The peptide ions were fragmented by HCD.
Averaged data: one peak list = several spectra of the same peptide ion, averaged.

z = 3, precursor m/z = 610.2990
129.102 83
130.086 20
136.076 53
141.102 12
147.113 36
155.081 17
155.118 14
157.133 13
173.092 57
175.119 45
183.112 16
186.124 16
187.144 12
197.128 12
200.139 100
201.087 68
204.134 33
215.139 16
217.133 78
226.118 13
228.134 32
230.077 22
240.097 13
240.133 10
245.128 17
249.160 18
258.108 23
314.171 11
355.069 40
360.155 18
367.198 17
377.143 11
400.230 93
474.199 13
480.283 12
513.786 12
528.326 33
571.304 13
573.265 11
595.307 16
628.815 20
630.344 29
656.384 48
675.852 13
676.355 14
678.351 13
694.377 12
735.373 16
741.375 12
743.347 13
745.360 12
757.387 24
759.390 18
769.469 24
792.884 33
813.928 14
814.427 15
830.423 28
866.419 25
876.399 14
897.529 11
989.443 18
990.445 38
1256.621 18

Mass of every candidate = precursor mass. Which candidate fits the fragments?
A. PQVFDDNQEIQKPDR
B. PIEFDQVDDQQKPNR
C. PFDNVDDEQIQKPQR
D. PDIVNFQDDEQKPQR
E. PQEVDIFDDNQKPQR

PFDNVDDEQIQKPQR, option C. Matching the b and y ions to the spectrum gives 3 for A, 3 for B, 18 for C, 6 for D and 6 for E.

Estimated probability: 0.99
Identified fragments: 175.12 (y1), 217.13 (a2), 245.13 (b2), 360.16 (b3), 377.14 (internal FDN), 400.23 (y3), 474.20 (b4), 513.79 (y8^2), 528.33 (y4), 571.30 (y9^2), 573.27 (b5), 628.82 (y10^2), 656.38 (y5), 678.35 (y11^2), 735.37 (y12^2), 769.47 (y6), 792.88 (y13^2), 866.42 (y14^2), 897.53 (y7), 1256.62 (y10)